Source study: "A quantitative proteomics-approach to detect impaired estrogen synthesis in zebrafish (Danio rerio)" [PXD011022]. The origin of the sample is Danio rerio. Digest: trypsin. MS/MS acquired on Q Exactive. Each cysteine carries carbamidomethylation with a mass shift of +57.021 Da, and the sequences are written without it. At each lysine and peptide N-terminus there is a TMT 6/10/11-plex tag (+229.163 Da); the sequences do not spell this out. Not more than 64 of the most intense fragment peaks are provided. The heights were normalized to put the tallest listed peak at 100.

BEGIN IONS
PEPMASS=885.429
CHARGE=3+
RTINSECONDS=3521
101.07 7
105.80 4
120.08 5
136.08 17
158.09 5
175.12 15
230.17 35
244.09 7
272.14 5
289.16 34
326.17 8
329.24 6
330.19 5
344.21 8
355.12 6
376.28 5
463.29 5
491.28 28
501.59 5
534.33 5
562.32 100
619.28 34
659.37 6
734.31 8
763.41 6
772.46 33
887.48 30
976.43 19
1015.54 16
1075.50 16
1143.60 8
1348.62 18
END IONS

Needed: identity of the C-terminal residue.
Arginine [R].

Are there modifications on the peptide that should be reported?
No, there is none to report.

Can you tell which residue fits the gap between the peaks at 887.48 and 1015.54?
Measured gap 128.06 versus residue mass 128.06: a match to glutamine (Q).

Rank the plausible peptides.
* NFAPLDQQYSSVVLEDSQDNR	99%

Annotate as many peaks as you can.
b3 562.32, whole tag 230.17, y2 289.16, y5 619.28, b5 772.46, b6 887.48, b2 491.28, y8 976.43, y12 1348.62, imm. Y 136.08, y9 1075.50, b7 1015.54, y1 175.12, b8 1143.60, internal PLD 326.17, b1 344.21, y6 734.31, imm. Q 101.07, internal DQ 244.09, b4 659.37, imm. F 120.08, y2-NH3 272.14, y1-NH3 158.09, a2 463.29, a3 534.33